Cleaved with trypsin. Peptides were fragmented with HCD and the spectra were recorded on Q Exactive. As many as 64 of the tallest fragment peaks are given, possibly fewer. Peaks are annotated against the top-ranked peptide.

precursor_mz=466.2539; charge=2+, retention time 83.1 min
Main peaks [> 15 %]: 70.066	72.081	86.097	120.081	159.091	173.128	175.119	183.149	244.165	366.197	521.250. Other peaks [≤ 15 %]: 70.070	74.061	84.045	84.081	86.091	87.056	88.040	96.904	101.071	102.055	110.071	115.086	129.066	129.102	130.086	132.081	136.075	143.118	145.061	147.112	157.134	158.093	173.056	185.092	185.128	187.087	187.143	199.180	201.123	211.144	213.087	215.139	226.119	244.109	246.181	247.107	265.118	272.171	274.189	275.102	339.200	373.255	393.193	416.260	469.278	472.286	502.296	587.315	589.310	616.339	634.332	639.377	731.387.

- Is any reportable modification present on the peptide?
  Negative.

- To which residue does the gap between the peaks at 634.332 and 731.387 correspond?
  The spacing comes out at 97.055. That corresponds to proline (P), residue mass 97.053.

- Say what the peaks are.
  70.07 -> imm P, 84.05 -> imm Q-NH3, 86.10 -> imm L/I, 101.07 -> imm Q, 158.09 -> y1-NH3, 173.13 -> a2, 175.12 -> y1, 183.15 -> internal-IP-CO, 201.12 -> b2, 211.14 -> internal-IP, 339.20 -> internal-PLQ, 366.20 -> y6^2, 393.19 -> y3, 521.25 -> y4, 634.33 -> y5, 731.39 -> y6

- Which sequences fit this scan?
  SIPLQSMR
Confidence in the match: very strong
Runners-up: none

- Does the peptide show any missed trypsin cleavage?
  None were missed.